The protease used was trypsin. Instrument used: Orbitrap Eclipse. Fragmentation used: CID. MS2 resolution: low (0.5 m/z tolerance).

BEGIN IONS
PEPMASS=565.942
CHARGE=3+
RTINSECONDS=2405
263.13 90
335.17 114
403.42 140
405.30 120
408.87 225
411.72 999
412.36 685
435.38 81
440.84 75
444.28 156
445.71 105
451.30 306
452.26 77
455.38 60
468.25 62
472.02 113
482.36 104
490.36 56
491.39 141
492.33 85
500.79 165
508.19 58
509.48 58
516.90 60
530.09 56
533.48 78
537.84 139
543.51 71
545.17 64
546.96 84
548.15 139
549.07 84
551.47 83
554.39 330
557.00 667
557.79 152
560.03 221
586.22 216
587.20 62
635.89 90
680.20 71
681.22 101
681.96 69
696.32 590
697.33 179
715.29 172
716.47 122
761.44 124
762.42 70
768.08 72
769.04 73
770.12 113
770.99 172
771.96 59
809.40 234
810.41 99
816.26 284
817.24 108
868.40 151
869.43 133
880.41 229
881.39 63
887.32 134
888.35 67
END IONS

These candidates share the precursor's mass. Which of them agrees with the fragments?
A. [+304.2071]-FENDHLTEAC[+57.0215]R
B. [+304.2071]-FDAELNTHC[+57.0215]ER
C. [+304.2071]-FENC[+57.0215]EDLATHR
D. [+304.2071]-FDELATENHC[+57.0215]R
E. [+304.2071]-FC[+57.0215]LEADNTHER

[+304.2071]-FDELATENHC[+57.0215]R, labeled D. Compare the matched b and y ions: 8 for A, 7 for B, 4 for C, 15 for D and 5 for E.

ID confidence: 99%
Fragment assignments: y2 335.17, y6++ 408.87, b5++ 440.84, y7++ 444.28, b1 452.26, b6-H2O++ 482.36, b6++ 491.39, y8++ 500.79, p-H2O+++ 560.03, y4 586.22, y4 isotope 587.20, b9++ 681.22, b3 696.32, b3 isotope 697.33, y5 715.29, b10++ 761.44, b4 809.40, b4 isotope 810.41, y6 816.26, y6 isotope 817.24, b5 880.41, b5 isotope 881.39, y7 887.32, y7 isotope 888.35